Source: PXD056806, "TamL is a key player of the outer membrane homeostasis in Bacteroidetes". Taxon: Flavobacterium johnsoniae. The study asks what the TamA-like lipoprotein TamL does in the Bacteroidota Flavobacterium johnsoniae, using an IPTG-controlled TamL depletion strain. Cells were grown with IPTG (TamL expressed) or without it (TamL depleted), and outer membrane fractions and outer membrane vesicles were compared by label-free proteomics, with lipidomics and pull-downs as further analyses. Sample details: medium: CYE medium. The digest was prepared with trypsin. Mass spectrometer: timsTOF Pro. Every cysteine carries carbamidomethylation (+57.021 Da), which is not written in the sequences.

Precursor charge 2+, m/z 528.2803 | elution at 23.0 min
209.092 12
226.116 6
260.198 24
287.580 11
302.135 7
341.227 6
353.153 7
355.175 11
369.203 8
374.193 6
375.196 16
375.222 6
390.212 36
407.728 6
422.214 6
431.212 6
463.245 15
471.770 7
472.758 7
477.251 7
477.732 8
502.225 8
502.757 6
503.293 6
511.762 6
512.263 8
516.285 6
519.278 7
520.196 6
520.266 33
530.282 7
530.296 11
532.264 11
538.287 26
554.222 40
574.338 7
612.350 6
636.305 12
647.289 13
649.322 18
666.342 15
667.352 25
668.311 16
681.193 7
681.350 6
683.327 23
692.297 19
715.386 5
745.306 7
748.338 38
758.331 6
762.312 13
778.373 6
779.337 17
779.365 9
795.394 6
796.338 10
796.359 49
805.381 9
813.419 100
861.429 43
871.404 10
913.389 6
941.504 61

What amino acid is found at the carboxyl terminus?
Lysine (K).

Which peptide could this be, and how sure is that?
NKFQYDIK (confidence 0.99)

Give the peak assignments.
[(226.12, "b2-NH3"), (260.20, "y2"), (375.22, "y3"), (390.21, "b3"), (519.28, "p-H2O++"), (538.29, "y4"), (554.22, "int(FQYD)"), (649.32, "y5-NH3"), (666.34, "y5"), (779.34, "b6-NH3"), (795.39, "y6-H2O"), (796.36, "b6"), (813.42, "y6"), (941.50, "y7")]

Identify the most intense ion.
Ion: y6. m/z: 813.419. Corresponds to the last 6 residues (FQYDIK), charge 1+.

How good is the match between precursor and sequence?
m/z calculated: 528.2796. Resulting error: +1.2 ppm.

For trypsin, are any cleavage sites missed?
1: after K2.